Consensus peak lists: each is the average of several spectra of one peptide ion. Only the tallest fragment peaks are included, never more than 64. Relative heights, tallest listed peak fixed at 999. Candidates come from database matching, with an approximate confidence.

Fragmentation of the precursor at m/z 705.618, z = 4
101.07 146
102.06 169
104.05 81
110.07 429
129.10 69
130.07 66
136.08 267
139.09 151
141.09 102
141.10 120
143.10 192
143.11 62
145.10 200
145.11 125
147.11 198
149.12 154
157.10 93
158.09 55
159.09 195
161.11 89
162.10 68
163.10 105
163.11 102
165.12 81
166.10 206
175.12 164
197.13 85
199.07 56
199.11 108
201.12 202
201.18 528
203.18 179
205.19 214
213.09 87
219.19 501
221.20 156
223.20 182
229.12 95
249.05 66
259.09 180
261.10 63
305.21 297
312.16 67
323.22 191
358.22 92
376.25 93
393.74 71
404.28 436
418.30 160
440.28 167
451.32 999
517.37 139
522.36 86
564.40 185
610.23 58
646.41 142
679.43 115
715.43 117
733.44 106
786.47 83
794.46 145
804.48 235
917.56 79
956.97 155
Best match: (+304.21)-VLESAIAN(+0.98)AEHNDGADIDDLK(+304.21)
Est. probability: 0.50
Alternatives: (+304.21)-VLESAIANAEHN(+0.98)DGADIDDLK(+304.21), 0.50
Too few site-determining ions to place the modification firmly.
Protein: Large ribosomal subunit protein uL22 (rplV, P61175)
Position in protein: 50-70
Protein's organism: Escherichia coli
Fragment annotation for the first candidate: 102.06 (E immonium); 110.07 (H immonium); 305.21 (intact tag); 404.28 (b1); 451.32 (y1); 517.37 (b2); 564.40 (y2); 646.41 (b3); 679.43 (y3); 715.43 (b4-H2O); 733.44 (b4); 786.47 (b5-H2O); 794.46 (y4); 804.48 (b5); 917.56 (b6); 956.97 (b16^2+)

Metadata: The sample derives from Escherichia coli. Precursors were fragmented using HCD.